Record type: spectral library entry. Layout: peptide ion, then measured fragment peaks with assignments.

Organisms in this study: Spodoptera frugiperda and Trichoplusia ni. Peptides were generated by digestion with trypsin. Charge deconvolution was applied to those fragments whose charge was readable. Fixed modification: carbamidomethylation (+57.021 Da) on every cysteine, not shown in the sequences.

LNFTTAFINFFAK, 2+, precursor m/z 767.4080
-----
  (110.071, 2.5)
  (120.081, 28.5) [Imm-F]
  (129.102, 9.7) [y1-H2O]
  (130.086, 4.8) [y1-NH3]
  (133.086, 10.7)
  (136.075, 5.5)
  (141.102, 2.1)
  (147.112, 10.3) [y1]
  (175.119, 4.0)
  (177.112, 3.0)
  (183.112, 11.9)
  (185.091, 3.2)
  (187.143, 3.5)
  (189.105, 8.4)
  (200.139, 7.6) [a2]
  (201.123, 7.6) [y2-NH3]
  (211.107, 12.9) [b2-NH3]
  (215.139, 4.0)
  (217.100, 6.6)
  (218.150, 5.5) [y2]
  (219.112, 2.4) [AF internal]
  (221.128, 3.8) [FT-CO internal]
  (228.134, 44.7) [b2]
  (229.118, 3.0)
  (231.112, 2.6) [FT-H2O internal]
  (233.165, 3.3)
  (234.124, 7.5) [NF-CO internal]
  (244.165, 5.5)
  (249.122, 4.4) [FT internal]
  (262.117, 7.3) [NF internal]
  (320.161, 4.5) [TAF internal]
  (330.180, 4.5)
  (332.159, 2.5)
  (345.156, 3.1)
  (346.142, 5.2)
  (358.173, 2.4) [b3-NH3]
  (365.217, 10.3) [y3]
  (375.201, 12.4) [b3]
  (403.196, 2.1)
  (409.187, 4.7) [NFF internal]
  (421.205, 3.0) [FTTA internal]
  (430.186, 4.6)
  (441.210, 3.4)
  (459.222, 3.4) [b4-NH3]
  (462.220, 2.9)
  (512.286, 7.8) [y4]
  (575.301, 2.1)
  (609.300, 2.1) [y5-NH3]
  (626.329, 11.9) [y5]
  (704.341, 2.1)
  (739.413, 6.2) [y6]
  (740.400, 2.4)
  (833.382, 3.1)
  (886.482, 12.0) [y7]
  (888.468, 2.7)
  (945.507, 3.2)
  (957.514, 8.8) [y8]
  (980.453, 5.6)
  (1058.564, 6.2) [y9]
  (1059.584, 3.2)
  (1093.543, 3.3)
  (1159.614, 7.7) [y10]
  (1306.678, 4.9) [y11]
  (1533.692, 100.0)
-----
Match confidence: confident, 99%

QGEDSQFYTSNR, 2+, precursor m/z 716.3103
-----
  (110.072, 16.9)
  (129.066, 6.2)
  (129.102, 21.4)
  (130.050, 11.7)
  (130.086, 10.4)
  (136.076, 11.6) [Imm-Y]
  (140.082, 12.2)
  (141.066, 10.2)
  (147.113, 20.8)
  (157.061, 8.4)
  (158.092, 14.9) [a2]
  (168.077, 31.3) [b2-H2O]
  (169.061, 22.5) [b2-NH3]
  (175.119, 44.7) [y1]
  (186.087, 16.2) [b2]
  (187.071, 8.8) [GE internal]
  (198.087, 7.1) [SQ-H2O internal]
  (200.139, 6.2)
  (203.066, 13.0) [DS internal]
  (216.098, 16.2) [SQ internal]
  (218.150, 10.2)
  (245.076, 7.4) [ED internal]
  (269.125, 6.8)
  (270.105, 9.5)
  (272.135, 12.0) [y2-NH3]
  (289.162, 13.2) [y2]
  (297.119, 18.2) [b3-H2O]
  (298.101, 33.6) [b3-NH3]
  (313.114, 8.2)
  (315.130, 13.7) [b3]
  (323.134, 8.0)
  (327.174, 13.9)
  (359.167, 9.8) [y3-NH3]
  (376.194, 37.2) [y3]
  (390.242, 8.0)
  (395.119, 10.6)
  (412.146, 28.8) [b4-H2O]
  (413.130, 25.2) [b4-NH3]
  (456.216, 11.4)
  (460.218, 8.6) [y4-NH3]
  (477.242, 75.0) [y4]
  (481.165, 7.8)
  (482.153, 19.0)
  (499.178, 10.4) [b5-H2O]
  (500.163, 30.0) [b5-NH3]
  (602.324, 11.3)
  (603.325, 17.5)
  (610.209, 8.5)
  (623.281, 8.0) [y5-NH3]
  (640.305, 87.9) [y5]
  (762.414, 6.4)
  (770.350, 6.2) [y6-NH3]
  (775.292, 8.1) [b7-NH3]
  (787.372, 100.0) [y6]
  (897.425, 6.4) [y7-H2O]
  (898.406, 18.2) [y7-NH3]
  (915.432, 32.1) [y7]
  (1002.463, 58.5) [y8]
  (1117.492, 32.5) [y9]
  (1246.532, 15.1) [y10]
  (1303.553, 18.1) [y11]
  (1395.576, 15.4)
  (1413.604, 55.6)
  (1433.695, 44.8)
-----
Match confidence: confident, 99%

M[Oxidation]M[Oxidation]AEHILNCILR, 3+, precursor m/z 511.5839
-----
  (110.072, 59.9) [Imm-H]
  (133.043, 11.0) [Imm-C(cam)]
  (136.076, 8.0)
  (139.050, 6.1)
  (139.087, 7.2)
  (150.055, 10.2)
  (158.092, 7.0) [y1-NH3]
  (167.082, 6.9)
  (175.119, 49.3) [y1]
  (193.061, 17.6)
  (199.180, 11.4)
  (203.085, 16.4)
  (214.053, 10.2)
  (215.139, 22.8)
  (223.108, 9.8)
  (223.155, 10.7) [HI-CO internal]
  (231.080, 8.9) [b2-CH4SO]
  (238.617, 5.3)
  (243.134, 34.4)
  (246.127, 5.5)
  (249.098, 10.6) [EH-H2O internal]
  (251.151, 10.4) [HI internal]
  (267.109, 16.0) [EH internal]
  (271.176, 10.4) [y2-NH3]
  (275.081, 9.4) [NC internal]
  (288.203, 50.0) [y2]
  (295.077, 10.0) [b2]
  (302.117, 6.1) [b3-CH4SO]
  (320.135, 5.7) [AEH-H2O internal]
  (338.146, 21.7) [AEH internal]
  (356.218, 7.4)
  (366.112, 5.0) [b3]
  (380.193, 7.9) [EHI internal]
  (388.164, 15.5) [LNC internal]
  (401.287, 21.0) [y3]
  (417.246, 7.6)
  (431.164, 7.9)
  (485.180, 5.0) [M[Oxidation]AEH internal]
  (487.194, 13.4)
  (495.159, 13.2) [b4]
  (504.221, 24.7)
  (540.216, 6.4)
  (540.225, 6.1)
  (554.305, 44.4)
  (561.318, 39.5) [y4]
  (568.219, 32.6) [b5-CH4SO]
  (604.220, 24.0) [a5]
  (617.303, 8.6)
  (632.216, 45.4) [b5]
  (658.334, 16.5) [y5-NH3]
  (667.388, 26.8)
  (675.360, 100.0) [y5]
  (681.302, 6.4) [b6-CH4SO]
  (686.327, 11.6)
  (745.300, 5.2) [b6]
  (771.418, 13.2) [y6-NH3]
  (780.473, 29.0)
  (788.444, 99.1) [y6]
  (799.413, 17.2)
  (891.506, 7.2)
  (901.528, 32.5) [y7]
  (909.516, 11.9)
  (1038.588, 22.7) [y8]
  (1238.665, 5.7) [y10]
-----
Match confidence: confident, 99%

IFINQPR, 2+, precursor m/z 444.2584
-----
  (110.071, 2.4)
  (112.087, 1.2) [Imm-R-NH3]
  (115.087, 1.2)
  (120.081, 41.7) [Imm-F]
  (129.102, 22.7)
  (130.086, 6.5)
  (132.077, 1.4)
  (136.076, 1.8)
  (143.118, 1.4)
  (147.113, 23.6)
  (155.118, 1.6)
  (158.092, 2.3) [y1-NH3]
  (175.119, 5.8) [y1]
  (183.055, 1.6)
  (183.113, 2.3)
  (183.149, 6.7)
  (185.129, 1.1)
  (199.180, 42.9)
  (200.139, 16.6) [IN-CO internal]
  (201.124, 4.4)
  (211.144, 1.4)
  (212.139, 1.5)
  (218.150, 100.0)
  (227.175, 32.0)
  (228.134, 2.5) [IN internal]
  (233.165, 40.9) [a2]
  (243.109, 2.8) [NQ internal]
  (255.145, 15.6) [y2-NH3]
  (261.160, 13.8) [b2]
  (272.172, 10.1) [y2]
  (298.212, 7.8)
  (331.234, 16.4)
  (339.164, 1.1)
  (356.192, 2.8) [INQ internal]
  (365.193, 1.6)
  (366.176, 2.0)
  (383.203, 1.5) [y3-NH3]
  (392.229, 1.1)
  (400.230, 3.9) [y3]
  (497.247, 4.0) [y4-NH3]
  (504.274, 1.1)
  (514.273, 29.2) [y4]
  (525.241, 1.3)
  (588.345, 1.6)
  (610.330, 2.6) [y5-NH3]
  (627.357, 61.6) [y5]
  (675.377, 8.4)
  (757.399, 2.0) [y6-NH3]
  (774.424, 33.9) [y6]
  (788.460, 2.8)
-----
Match confidence: confident, 99%

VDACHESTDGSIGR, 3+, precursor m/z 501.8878
-----
  (110.072, 55.5) [Imm-H]
  (112.087, 7.9) [Imm-R-NH3]
  (129.103, 7.3)
  (133.043, 16.3) [Imm-C(cam)]
  (136.076, 18.2)
  (153.066, 4.7)
  (158.093, 7.5) [y1-NH3]
  (159.077, 5.5)
  (169.097, 21.9)
  (170.092, 14.1)
  (175.119, 45.4) [y1]
  (187.108, 24.1) [a2]
  (195.076, 4.9)
  (201.632, 25.3)
  (213.087, 5.7)
  (215.100, 17.7) [b2]
  (218.096, 7.0)
  (231.098, 14.5)
  (232.141, 17.6) [y2]
  (239.114, 5.6) [HE-CO internal]
  (241.082, 9.2)
  (249.099, 6.1) [HE-H2O internal]
  (259.092, 19.9)
  (265.119, 8.2)
  (267.109, 17.8) [HE internal]
  (281.070, 5.5)
  (298.097, 14.4) [CH internal]
  (340.148, 5.2)
  (345.224, 11.5) [y3]
  (347.102, 4.8) [DAC internal]
  (369.134, 8.0) [ACH internal]
  (385.233, 7.3)
  (402.257, 7.1)
  (427.140, 5.2) [CHE internal]
  (432.257, 8.1) [y4]
  (456.165, 8.1)
  (484.160, 8.3) [DACH internal]
  (489.279, 56.2) [y5]
  (498.175, 5.7) [ACHE internal]
  (500.258, 13.2)
  (517.285, 14.5)
  (585.209, 4.7)
  (586.292, 5.0) [y6-H2O]
  (604.305, 18.3) [y6]
  (613.203, 9.6)
  (629.304, 12.5)
  (646.328, 6.5)
  (705.352, 10.5) [y7]
  (728.371, 8.5)
  (745.396, 27.6)
  (774.373, 5.8) [y8-H2O]
  (792.384, 36.2) [y8]
  (802.373, 4.7)
  (847.379, 5.0)
  (874.439, 12.2)
  (903.416, 17.4) [y9-H2O]
  (921.427, 31.3) [y9]
  (985.469, 44.0)
  (1003.481, 100.0)
  (1022.463, 6.9)
  (1040.476, 8.3) [y10-H2O]
  (1058.487, 35.2) [y10]
  (1218.514, 8.1) [y11]
  (1404.577, 11.5) [y13]
-----
Match confidence: confident, 99%

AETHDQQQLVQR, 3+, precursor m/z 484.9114
-----
  (110.072, 70.3) [Imm-H]
  (115.087, 7.9)
  (116.071, 7.4)
  (126.055, 9.5)
  (129.066, 13.4)
  (129.102, 37.0)
  (130.086, 8.7)
  (147.113, 10.7)
  (155.082, 29.7)
  (158.092, 10.9) [y1-NH3]
  (167.093, 7.2)
  (171.076, 7.6)
  (173.092, 80.2) [a2]
  (175.119, 85.4) [y1]
  (185.165, 7.9)
  (189.087, 20.4)
  (195.089, 15.1)
  (197.129, 11.8)
  (201.087, 41.8) [b2]
  (217.082, 8.5)
  (222.087, 7.0)
  (226.119, 8.0)
  (228.134, 11.9) [VQ internal]
  (239.114, 40.2) [TH internal]
  (240.098, 8.3)
  (253.094, 21.1) [HD internal]
  (267.116, 20.4)
  (268.141, 9.0)
  (269.124, 10.9)
  (272.172, 13.0)
  (286.152, 29.2) [y2-NH3]
  (303.177, 48.9) [y2]
  (312.179, 38.4)
  (354.141, 16.0) [THD internal]
  (385.221, 7.2) [y3-NH3]
  (402.246, 100.0) [y3]
  (420.223, 7.1)
  (439.193, 7.5) [b4]
  (465.169, 8.1)
  (482.196, 9.6) [THDQ internal]
  (499.226, 6.7)
  (515.331, 85.2) [y4]
  (554.219, 18.6) [b5]
  (571.244, 13.9)
  (588.311, 17.5)
  (593.228, 10.7)
  (610.251, 14.4)
  (626.364, 21.6) [y5-NH3]
  (643.388, 30.3) [y5]
  (651.358, 10.9)
  (664.264, 13.9) [b6-H2O]
  (682.277, 34.4) [b6]
  (699.303, 32.8)
  (750.429, 8.9)
  (754.422, 7.4) [y6-NH3]
  (793.310, 11.6) [b7-NH3]
  (810.338, 28.6) [b7]
  (865.458, 7.8)
  (938.396, 7.8) [b8]
  (979.461, 9.7)
  (997.506, 9.1) [y8-NH3]
  (1014.536, 8.9) [y8]
  (1117.537, 7.4)
  (1134.565, 6.9) [y9-NH3]
-----
Match confidence: confident, 99%